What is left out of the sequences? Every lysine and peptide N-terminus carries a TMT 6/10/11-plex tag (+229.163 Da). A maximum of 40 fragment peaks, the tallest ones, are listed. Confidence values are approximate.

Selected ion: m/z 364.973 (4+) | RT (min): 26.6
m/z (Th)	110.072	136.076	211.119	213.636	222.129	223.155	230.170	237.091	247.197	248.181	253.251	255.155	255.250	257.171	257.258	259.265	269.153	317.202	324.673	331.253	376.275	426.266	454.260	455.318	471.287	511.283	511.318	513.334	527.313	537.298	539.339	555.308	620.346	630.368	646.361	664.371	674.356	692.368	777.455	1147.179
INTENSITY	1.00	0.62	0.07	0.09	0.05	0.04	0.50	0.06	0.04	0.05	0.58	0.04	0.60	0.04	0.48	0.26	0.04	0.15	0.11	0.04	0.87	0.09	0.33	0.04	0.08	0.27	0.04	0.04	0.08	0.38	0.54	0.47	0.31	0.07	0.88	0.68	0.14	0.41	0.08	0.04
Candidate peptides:
* SHTHLIYK | firm
Share of listed intensity explained: 59%
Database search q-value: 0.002
Neutral mass: 1455.863 Da
Stretches of unproven order: none
Interpreted peaks: 110.072 Imm-H | 136.076 Imm-Y | 230.170 intact tag | 269.153 b5^3 | 317.202 b1 | 376.275 y1 | 426.266 a2 | 454.260 b2 | 527.313 a3 | 537.298 b3-H2O | 539.339 y2 | 555.308 b3 | 664.371 a4 | 674.356 b4-H2O | 692.368 b4

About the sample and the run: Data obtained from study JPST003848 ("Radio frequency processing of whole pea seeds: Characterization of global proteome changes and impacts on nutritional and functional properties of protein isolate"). The analysed material came from Lathyrus oleraceus subsp. oleraceus. Recorded for this sample: material: seed protein isolate. The protease used was trypsin. Source instrument: Q Exactive.